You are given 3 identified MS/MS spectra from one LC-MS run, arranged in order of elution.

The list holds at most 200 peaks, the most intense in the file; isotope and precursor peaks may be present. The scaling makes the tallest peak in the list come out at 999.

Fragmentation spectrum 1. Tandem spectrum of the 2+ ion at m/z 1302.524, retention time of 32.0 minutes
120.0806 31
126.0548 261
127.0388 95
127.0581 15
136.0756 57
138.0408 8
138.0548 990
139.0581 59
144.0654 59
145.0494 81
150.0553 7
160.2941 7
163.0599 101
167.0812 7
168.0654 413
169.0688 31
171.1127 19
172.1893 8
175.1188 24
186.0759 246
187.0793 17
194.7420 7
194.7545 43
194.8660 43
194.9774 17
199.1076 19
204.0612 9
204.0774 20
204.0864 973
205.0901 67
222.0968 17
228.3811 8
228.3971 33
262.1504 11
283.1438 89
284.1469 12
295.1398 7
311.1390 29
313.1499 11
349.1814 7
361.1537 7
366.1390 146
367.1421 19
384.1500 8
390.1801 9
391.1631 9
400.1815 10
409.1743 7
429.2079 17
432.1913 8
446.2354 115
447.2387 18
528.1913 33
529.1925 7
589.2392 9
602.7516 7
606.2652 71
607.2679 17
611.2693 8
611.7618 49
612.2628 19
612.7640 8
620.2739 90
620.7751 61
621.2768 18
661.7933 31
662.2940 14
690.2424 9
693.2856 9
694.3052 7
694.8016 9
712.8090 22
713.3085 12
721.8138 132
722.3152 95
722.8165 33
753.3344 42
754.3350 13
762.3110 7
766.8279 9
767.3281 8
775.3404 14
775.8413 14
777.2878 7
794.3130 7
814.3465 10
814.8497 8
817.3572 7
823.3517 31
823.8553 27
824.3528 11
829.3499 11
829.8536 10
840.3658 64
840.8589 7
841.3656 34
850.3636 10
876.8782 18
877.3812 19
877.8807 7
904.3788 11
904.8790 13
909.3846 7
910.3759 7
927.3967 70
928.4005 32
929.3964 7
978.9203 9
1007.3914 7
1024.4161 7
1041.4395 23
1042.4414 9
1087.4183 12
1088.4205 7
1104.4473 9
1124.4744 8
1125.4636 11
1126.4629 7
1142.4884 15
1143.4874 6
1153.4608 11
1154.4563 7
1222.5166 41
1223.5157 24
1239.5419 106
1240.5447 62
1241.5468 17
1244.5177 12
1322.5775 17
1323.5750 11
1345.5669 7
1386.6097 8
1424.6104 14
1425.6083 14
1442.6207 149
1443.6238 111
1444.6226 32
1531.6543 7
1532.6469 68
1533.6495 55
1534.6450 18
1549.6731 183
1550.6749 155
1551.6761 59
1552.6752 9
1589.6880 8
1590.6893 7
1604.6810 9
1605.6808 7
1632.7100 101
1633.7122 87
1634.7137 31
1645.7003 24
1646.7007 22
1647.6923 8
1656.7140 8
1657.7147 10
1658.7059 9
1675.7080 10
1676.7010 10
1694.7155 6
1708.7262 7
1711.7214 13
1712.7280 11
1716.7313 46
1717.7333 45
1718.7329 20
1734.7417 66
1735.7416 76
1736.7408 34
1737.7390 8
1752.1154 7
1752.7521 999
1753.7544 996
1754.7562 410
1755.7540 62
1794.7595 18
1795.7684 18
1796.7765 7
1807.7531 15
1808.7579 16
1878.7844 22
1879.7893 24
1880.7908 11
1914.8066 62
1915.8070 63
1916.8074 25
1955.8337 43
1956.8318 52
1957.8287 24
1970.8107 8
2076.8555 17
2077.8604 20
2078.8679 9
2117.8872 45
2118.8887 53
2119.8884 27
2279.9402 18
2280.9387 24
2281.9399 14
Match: YFPTN(+1054.37)SSFC(+57.02)PSSR (probable, 90%)
Formula: C108H162N20O52S
Theoretical neutral mass: 2603.0368 Da
Peak labels: 120.0806 -> F immonium; 136.0756 -> Y immonium; 138.0548 -> oxonium HexNAc fragment; 139.0581 -> oxonium HexNAc fragment 13C; 144.0654 -> oxonium HexNAc fragment; 168.0654 -> oxonium HexNAc-2H2O; 169.0688 -> oxonium HexNAc-2H2O 13C; 171.1127 -> internal PT-CO; 175.1188 -> y1; 186.0759 -> oxonium HexNAc-H2O; 187.0793 -> oxonium HexNAc-H2O 13C; 199.1076 -> internal PT; 204.0864 -> oxonium HexNAc; 205.0901 -> oxonium HexNAc 13C; 262.1504 -> y2; 283.1438 -> a2; 284.1469 -> a2 13C; 295.1398 -> internal PTN-H2O; 311.1390 -> b2; 313.1499 -> internal PTN; 366.1390 -> oxonium HexHexNAc; 367.1421 -> oxonium HexHexNAc 13C; 400.1815 -> internal PTNS; 429.2079 -> y4-NH3; 446.2354 -> y4; 447.2387 -> y4 13C; 528.1913 -> oxonium Hex2HexNAc; 529.1925 -> oxonium Hex2HexNAc 13C; 606.2652 -> y5; 607.2679 -> y5 13C; 611.7618 -> y11-NH3^2; 612.2628 -> y11-NH3^2 13C; 612.7640 -> y11-NH3^2 13C2; 620.2739 -> y11^2; 620.7751 -> y11^2 13C; 621.2768 -> y11^2 13C2; 753.3344 -> y6; 754.3350 -> y6 13C; 775.3404 -> Y0^2; 775.8413 -> Y0^2 13C; 840.3658 -> y7; 841.3656 -> y7 13C; 876.8782 -> Y1^2; 877.3812 -> Y1^2 13C; 877.8807 -> Y1^2 13C2; 927.3967 -> y8; 928.4005 -> y8 13C; 929.3964 -> y8 13C2; 1041.4395 -> y9; 1042.4414 -> y9 13C; 1087.4183 -> b9-NH3; 1088.4205 -> b9-NH3 13C; 1125.4636 -> y10-NH3; 1126.4629 -> y10-NH3 13C; 1142.4884 -> y10; 1143.4874 -> y10 13C; 1222.5166 -> y11-NH3; 1223.5157 -> y11-NH3 13C; 1239.5419 -> y11; 1240.5447 -> y11 13C; 1241.5468 -> y11 13C2; 1549.6731 -> Y0; 1550.6749 -> Y0 13C; 1551.6761 -> Y0 13C2; 1552.6752 -> Y0 13C3; 1752.7521 -> Y1; 1753.7544 -> Y1 13C; 1754.7562 -> Y1 13C2; 1755.7540 -> Y1 13C3; 1955.8337 -> Y2; 1956.8318 -> Y2 13C; 1957.8287 -> Y2 13C2; 2117.8872 -> Y3; 2118.8887 -> Y3 13C; 2119.8884 -> Y3 13C2; 2279.9402 -> Y4; 2280.9387 -> Y4 13C; 2281.9399 -> Y4 13C2

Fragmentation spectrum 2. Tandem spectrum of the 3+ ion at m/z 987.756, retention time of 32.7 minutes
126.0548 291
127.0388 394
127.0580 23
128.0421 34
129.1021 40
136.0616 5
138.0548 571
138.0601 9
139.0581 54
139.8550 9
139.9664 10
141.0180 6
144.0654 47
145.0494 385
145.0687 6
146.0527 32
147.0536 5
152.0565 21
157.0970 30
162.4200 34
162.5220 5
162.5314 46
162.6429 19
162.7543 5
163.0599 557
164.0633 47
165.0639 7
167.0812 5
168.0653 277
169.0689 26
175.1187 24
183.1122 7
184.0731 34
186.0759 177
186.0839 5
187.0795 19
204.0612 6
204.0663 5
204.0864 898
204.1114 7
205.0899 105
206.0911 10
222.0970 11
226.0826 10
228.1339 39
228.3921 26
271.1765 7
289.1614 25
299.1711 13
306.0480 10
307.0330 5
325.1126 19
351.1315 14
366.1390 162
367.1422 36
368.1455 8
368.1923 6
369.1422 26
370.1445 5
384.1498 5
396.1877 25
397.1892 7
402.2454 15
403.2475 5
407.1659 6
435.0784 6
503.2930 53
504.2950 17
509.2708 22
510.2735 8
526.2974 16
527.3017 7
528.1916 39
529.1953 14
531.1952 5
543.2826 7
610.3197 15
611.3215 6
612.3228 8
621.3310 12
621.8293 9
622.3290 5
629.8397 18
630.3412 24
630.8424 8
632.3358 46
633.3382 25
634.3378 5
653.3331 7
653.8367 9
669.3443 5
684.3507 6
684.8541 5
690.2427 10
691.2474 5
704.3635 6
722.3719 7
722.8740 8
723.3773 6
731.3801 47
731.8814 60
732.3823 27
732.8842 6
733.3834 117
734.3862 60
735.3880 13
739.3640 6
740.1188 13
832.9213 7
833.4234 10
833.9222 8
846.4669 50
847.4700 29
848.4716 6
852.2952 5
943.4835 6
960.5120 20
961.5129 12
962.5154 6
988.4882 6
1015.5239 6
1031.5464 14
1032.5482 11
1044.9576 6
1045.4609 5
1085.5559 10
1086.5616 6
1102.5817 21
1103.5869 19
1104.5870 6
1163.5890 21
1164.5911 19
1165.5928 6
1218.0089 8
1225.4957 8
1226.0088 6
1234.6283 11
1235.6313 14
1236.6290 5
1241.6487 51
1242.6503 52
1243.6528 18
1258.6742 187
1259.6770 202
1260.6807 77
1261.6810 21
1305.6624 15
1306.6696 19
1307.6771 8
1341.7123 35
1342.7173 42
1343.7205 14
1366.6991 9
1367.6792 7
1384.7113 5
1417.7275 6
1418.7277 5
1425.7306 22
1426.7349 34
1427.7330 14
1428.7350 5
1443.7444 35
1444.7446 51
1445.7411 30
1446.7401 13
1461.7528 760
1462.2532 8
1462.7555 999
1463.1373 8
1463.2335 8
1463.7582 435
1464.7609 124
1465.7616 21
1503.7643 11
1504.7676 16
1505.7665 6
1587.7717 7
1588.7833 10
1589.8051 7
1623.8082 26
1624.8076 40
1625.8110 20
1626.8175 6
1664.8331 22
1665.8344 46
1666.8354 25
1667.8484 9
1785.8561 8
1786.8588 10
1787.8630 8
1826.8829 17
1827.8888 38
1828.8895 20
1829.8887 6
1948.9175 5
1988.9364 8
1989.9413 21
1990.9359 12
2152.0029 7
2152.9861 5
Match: GVAAN(+1702.58)LTETLNR (probable, 90%)
Formula: C116H197N19O69
Theoretical neutral mass: 2960.2491 Da
Peak labels: 129.1021 -> a2; 138.0548 -> oxonium HexNAc fragment; 139.0581 -> oxonium HexNAc fragment 13C; 144.0654 -> oxonium HexNAc fragment; 145.0687 -> oxonium HexNAc fragment 13C; 157.0970 -> b2; 168.0653 -> oxonium HexNAc-2H2O; 169.0689 -> oxonium HexNAc-2H2O 13C; 175.1187 -> y1; 186.0759 -> oxonium HexNAc-H2O; 187.0795 -> oxonium HexNAc-H2O 13C; 204.0864 -> oxonium HexNAc; 205.0899 -> oxonium HexNAc 13C; 206.0911 -> oxonium HexNAc 13C2; 228.1339 -> b3; 271.1765 -> a4; 289.1614 -> y2; 299.1711 -> b4; 366.1390 -> oxonium HexHexNAc; 367.1422 -> oxonium HexHexNAc 13C; 368.1455 -> oxonium HexHexNAc 13C2; 396.1877 -> b5-NH3; 397.1892 -> b5-NH3 13C; 402.2454 -> y3; 403.2475 -> y3 13C; 503.2930 -> y4; 504.2950 -> y4 13C; 509.2708 -> b6-NH3; 510.2735 -> b6-NH3 13C; 526.2974 -> b6; 527.3017 -> b6 13C; 528.1916 -> oxonium Hex2HexNAc; 529.1953 -> oxonium Hex2HexNAc 13C; 610.3197 -> b7-NH3; 611.3215 -> b7-NH3 13C; 629.8397 -> Y0^2; 630.3412 -> Y0^2 13C; 630.8424 -> Y0^2 13C2; 632.3358 -> y5; 633.3382 -> y5 13C; 634.3378 -> y5 13C2; 731.3801 -> Y1^2; 731.8814 -> Y1^2 13C; 732.3823 -> Y1^2 13C2; 732.8842 -> Y1^2 13C3; 733.3834 -> y6; 734.3862 -> y6 13C; 735.3880 -> y6 13C2; 846.4669 -> y7; 847.4700 -> y7 13C; 848.4716 -> y7 13C2; 960.5120 -> y8; 961.5129 -> y8 13C; 962.5154 -> y8 13C2; 1031.5464 -> y9; 1032.5482 -> y9 13C; 1102.5817 -> y10; 1103.5869 -> y10 13C; 1104.5870 -> y10 13C2; 1258.6742 -> Y0; 1259.6770 -> Y0 13C; 1260.6807 -> Y0 13C2; 1261.6810 -> Y0 13C3; 1461.7528 -> Y1; 1462.7555 -> Y1 13C; 1463.7582 -> Y1 13C2; 1464.7609 -> Y1 13C3; 1664.8331 -> Y2; 1826.8829 -> Y3; 1827.8888 -> Y3 13C; 1828.8895 -> Y3 13C2; 1829.8887 -> Y3 13C3

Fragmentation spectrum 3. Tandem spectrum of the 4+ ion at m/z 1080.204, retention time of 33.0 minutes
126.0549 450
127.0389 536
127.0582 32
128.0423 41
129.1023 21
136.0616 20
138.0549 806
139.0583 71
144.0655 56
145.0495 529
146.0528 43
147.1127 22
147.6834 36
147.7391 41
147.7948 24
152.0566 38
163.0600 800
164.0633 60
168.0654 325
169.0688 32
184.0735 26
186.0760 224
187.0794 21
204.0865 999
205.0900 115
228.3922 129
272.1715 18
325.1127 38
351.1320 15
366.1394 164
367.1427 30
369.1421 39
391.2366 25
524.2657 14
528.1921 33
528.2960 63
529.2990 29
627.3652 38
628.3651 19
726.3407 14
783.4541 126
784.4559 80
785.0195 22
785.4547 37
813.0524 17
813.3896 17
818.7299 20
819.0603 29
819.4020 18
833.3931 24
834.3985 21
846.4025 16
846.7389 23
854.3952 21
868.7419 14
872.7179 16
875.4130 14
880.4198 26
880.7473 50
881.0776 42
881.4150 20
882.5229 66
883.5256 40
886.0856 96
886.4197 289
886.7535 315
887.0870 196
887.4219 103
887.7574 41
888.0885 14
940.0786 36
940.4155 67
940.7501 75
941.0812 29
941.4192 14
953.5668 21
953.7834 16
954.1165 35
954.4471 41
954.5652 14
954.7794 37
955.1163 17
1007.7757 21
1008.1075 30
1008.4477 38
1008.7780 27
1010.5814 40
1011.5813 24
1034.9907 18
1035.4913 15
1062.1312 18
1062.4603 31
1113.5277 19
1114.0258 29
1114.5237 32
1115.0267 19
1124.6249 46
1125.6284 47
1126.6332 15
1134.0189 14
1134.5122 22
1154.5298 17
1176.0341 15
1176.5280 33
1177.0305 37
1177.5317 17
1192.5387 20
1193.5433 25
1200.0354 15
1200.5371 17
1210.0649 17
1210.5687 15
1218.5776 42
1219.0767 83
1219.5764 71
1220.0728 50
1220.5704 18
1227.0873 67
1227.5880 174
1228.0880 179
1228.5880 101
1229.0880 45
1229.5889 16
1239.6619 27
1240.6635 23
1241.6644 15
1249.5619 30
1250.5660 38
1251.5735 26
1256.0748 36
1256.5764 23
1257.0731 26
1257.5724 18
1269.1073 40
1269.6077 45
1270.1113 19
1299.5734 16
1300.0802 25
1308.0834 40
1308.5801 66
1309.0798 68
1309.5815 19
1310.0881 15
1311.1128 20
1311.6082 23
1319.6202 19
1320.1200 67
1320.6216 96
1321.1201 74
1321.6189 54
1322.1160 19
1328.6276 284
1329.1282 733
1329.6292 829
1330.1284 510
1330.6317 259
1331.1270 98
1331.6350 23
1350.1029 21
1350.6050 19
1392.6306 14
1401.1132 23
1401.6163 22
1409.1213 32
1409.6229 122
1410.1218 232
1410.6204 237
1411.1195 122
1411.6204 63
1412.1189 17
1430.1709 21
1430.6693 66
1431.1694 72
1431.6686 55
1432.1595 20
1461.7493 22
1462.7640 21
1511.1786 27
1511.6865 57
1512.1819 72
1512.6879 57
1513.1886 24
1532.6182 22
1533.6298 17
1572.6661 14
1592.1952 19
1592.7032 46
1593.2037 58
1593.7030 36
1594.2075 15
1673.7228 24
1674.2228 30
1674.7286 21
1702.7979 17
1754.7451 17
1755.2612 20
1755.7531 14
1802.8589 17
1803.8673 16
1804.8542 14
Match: LN(+1864.63)GTHQTGC(+57.02)SSADNGAVGVVHMIK (probable, 90%)
Formula: C170H281N35O90S2
Theoretical neutral mass: 4316.7929 Da
Peak labels: 129.1023 -> y1-H2O; 138.0549 -> oxonium HexNAc fragment; 139.0583 -> oxonium HexNAc fragment 13C; 144.0655 -> oxonium HexNAc fragment; 147.1127 -> y1; 168.0654 -> oxonium HexNAc-2H2O; 169.0688 -> oxonium HexNAc-2H2O 13C; 186.0760 -> oxonium HexNAc-H2O; 187.0794 -> oxonium HexNAc-H2O 13C; 204.0865 -> oxonium HexNAc; 205.0900 -> oxonium HexNAc 13C; 366.1394 -> oxonium HexHexNAc; 367.1427 -> oxonium HexHexNAc 13C; 391.2366 -> y3; 528.1921 -> oxonium Hex2HexNAc; 528.2960 -> y4; 529.2990 -> y4 13C; 627.3652 -> y5; 628.3651 -> y5 13C; 783.4541 -> y7; 784.4559 -> y7 13C; 785.4547 -> y7 13C2; 882.5229 -> y8; 883.5256 -> y8 13C; 886.0856 -> Y1^3; 886.4197 -> Y1^3 13C; 886.7535 -> Y1^3 13C2; 887.0870 -> Y1^3 13C3; 953.5668 -> y9; 953.7834 -> Y2^3; 954.1165 -> Y2^3 13C; 954.4471 -> Y2^3 13C2; 954.7794 -> Y2^3 13C3; 1010.5814 -> y10; 1011.5813 -> y10 13C; 1113.5277 -> y22^2; 1114.0258 -> y22^2 13C; 1114.5237 -> y22^2 13C2; 1115.0267 -> y22^2 13C3; 1124.6249 -> y11; 1125.6284 -> y11 13C; 1126.6332 -> y11 13C2; 1227.0873 -> Y0^2; 1227.5880 -> Y0^2 13C; 1228.0880 -> Y0^2 13C2; 1228.5880 -> Y0^2 13C3; 1239.6619 -> y12; 1240.6635 -> y12 13C; 1241.6644 -> y12 13C2; 1328.6276 -> Y1^2; 1329.1282 -> Y1^2 13C; 1329.6292 -> Y1^2 13C2; 1330.1284 -> Y1^2 13C3; 1430.1709 -> Y2^2; 1430.6693 -> Y2^2 13C; 1431.1694 -> Y2^2 13C2; 1431.6686 -> Y2^2 13C3; 1802.8589 -> y18; 1803.8673 -> y18 13C

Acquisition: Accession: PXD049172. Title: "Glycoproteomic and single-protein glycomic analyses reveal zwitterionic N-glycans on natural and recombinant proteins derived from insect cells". Species listed for the study: Spodoptera frugiperda and Trichoplusia ni. Qualitative glycoproteomic survey of the native N-glycoproteome of insect cell lines used for recombinant protein production, looking for non-human glycan features such as phosphorylcholine and glucuronic acid. Whole-cell tryptic digests were enriched for glycopeptides by ion-pairing HILIC, and individual fractions were analysed by LC-MS/MS. These runs are fractions of a single pooled Sf9 sample. Sf9 cells grown 4 days in plain IPL-41 medium, lysed in urea, reduced, alkylated and trypsin-digested; C18-SPE cleanup, then IP-HILIC (TSK-Amide 80) glycopeptide fractionation; data-dependent nanoLC-ESI-MS/MS on an Orbitrap Exploris 480. The sample: strain: Sf9; material: whole cell lysate; medium: IPL-41 medium without additives; time: 4 days; extract: tryptic glycopeptides, IP-HILIC enriched; fraction: IP-HILIC fraction 37. For digestion, trypsin was used. Source instrument: Orbitrap Exploris 480.